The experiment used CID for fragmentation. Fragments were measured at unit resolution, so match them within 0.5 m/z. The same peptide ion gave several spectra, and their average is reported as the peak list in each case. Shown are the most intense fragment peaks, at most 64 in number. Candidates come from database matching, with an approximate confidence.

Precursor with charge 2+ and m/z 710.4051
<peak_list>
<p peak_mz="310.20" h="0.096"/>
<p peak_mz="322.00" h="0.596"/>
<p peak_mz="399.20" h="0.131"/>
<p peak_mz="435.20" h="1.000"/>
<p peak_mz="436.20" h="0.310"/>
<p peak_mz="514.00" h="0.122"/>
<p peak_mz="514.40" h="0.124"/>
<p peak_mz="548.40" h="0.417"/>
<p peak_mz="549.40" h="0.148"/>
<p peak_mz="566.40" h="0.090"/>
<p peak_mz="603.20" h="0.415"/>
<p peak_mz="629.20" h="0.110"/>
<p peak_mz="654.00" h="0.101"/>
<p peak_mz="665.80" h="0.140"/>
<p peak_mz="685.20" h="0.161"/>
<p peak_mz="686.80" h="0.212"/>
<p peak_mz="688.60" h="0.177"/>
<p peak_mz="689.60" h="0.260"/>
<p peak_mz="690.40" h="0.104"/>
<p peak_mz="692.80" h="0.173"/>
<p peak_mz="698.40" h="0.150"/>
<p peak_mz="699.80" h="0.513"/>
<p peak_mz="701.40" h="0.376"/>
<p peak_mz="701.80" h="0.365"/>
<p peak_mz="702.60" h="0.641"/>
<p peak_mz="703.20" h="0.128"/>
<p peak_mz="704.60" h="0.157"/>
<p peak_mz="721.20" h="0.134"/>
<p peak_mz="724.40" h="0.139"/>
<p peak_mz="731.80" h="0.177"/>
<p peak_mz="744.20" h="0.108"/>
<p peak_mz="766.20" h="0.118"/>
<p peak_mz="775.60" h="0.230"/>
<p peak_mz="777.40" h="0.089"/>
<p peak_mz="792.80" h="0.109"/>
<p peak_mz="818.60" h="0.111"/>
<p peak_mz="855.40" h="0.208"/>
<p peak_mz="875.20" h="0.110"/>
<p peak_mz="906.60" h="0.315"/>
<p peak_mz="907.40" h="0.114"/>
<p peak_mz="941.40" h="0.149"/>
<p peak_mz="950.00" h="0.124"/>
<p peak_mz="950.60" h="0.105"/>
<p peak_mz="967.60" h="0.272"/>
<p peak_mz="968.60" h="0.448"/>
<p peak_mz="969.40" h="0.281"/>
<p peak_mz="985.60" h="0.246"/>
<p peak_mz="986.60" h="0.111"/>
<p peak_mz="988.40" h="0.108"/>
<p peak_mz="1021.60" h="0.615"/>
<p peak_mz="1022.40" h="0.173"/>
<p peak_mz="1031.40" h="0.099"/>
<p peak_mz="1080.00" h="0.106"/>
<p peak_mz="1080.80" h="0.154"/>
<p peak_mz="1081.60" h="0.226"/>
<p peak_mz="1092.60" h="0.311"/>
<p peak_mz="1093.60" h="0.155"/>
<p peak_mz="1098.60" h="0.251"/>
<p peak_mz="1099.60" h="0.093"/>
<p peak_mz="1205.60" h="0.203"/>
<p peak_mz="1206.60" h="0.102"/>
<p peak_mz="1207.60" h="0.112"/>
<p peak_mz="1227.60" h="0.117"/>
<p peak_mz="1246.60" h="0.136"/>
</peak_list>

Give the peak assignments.
435.20 (y3 +LFR), 548.40 (y4 +L), 775.60 (y6 +NL), 906.60 (y7 +M), 1021.60 (y8 +D), 1092.60 (y9 +A), 1205.60 (y10 +L), 603.20 (y10^2+), 654.00 (y11^2+ +T), 399.20 (b4), 514.40 (b5 +D), 985.60 (b9), 1098.60 (b10 +L), 310.20 (b3-18), 855.40 (b8-17), 967.60 (b9-18), 1081.60 (b10-17), 701.40 (prec-18^2+), 436.20 (y3 isotope), 549.40 (y4 isotope), 907.40 (y7 isotope), 986.60 (b9 isotope), 1022.40 (y8 isotope), 1093.60 (y9 isotope), 1099.60 (b10 isotope), 1206.60 (y10 isotope)

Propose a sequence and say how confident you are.
LTLADMNLLLFR - almost certain, 99%

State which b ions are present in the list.
b4, b5, b9 and b10.

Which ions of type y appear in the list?
y3, y4, y6, y7, y8, y9, y10 and y11.

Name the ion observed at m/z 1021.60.
The signal at m/z 1021.60 is annotated y8: the last 8 residues (DMNLLLFR), charge 1+.